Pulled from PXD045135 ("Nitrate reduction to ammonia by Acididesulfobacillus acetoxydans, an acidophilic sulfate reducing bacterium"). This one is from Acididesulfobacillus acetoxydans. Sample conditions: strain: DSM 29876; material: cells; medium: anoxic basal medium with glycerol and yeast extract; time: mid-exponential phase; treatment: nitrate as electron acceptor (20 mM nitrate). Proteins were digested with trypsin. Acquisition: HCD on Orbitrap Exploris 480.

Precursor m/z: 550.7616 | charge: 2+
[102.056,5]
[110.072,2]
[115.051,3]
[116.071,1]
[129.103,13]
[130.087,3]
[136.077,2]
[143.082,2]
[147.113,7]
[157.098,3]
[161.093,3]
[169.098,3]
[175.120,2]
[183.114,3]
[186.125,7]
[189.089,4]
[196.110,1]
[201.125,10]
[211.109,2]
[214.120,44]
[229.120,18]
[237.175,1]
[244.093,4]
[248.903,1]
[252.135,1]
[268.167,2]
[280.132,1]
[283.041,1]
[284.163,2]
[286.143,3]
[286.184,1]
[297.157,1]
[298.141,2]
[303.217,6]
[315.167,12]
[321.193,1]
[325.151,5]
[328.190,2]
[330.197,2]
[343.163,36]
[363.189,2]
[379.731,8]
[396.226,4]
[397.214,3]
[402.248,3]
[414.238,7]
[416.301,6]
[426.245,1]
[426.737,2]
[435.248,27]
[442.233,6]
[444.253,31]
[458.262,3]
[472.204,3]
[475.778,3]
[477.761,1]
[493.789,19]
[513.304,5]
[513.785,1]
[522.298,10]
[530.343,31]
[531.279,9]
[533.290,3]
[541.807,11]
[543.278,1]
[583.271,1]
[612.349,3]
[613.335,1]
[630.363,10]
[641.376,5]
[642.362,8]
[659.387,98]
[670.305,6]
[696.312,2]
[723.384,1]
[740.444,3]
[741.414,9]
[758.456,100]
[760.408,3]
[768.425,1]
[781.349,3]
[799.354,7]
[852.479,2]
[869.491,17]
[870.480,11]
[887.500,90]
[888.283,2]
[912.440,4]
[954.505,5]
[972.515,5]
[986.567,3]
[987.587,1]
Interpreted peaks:
mz,ion
102.056,E immonium
129.103,y1-18
130.087,y1-17
136.077,Y immonium
147.113,y1
161.093,a2
189.089,b2
284.163,b3-18
363.189,y3
583.271,y5
670.305,y6
781.349,y7-18
799.354,y7
912.440,y8
Candidate: STIESGYTDK
Reliability: fairly high, 90%
Modified residues: none; Monoisotopic mass: 1099.5033 Da; Mass error: +4.8 ppm; Share of listed intensity explained: 7%; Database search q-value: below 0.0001; Observed mass: 1099.509 Da; Order taken from the database: S1-T2, G6-Y7, T8-D9
Likely interfering peptide: GGVEVENLRK (2+, m/z 550.81): b2 115.051, b3 214.120, y2 303.217, b4 343.163, y3 416.301, b5 442.233, y4 530.343, y5 659.387, y6 758.456, y7 887.500, b9 954.505, y8 986.567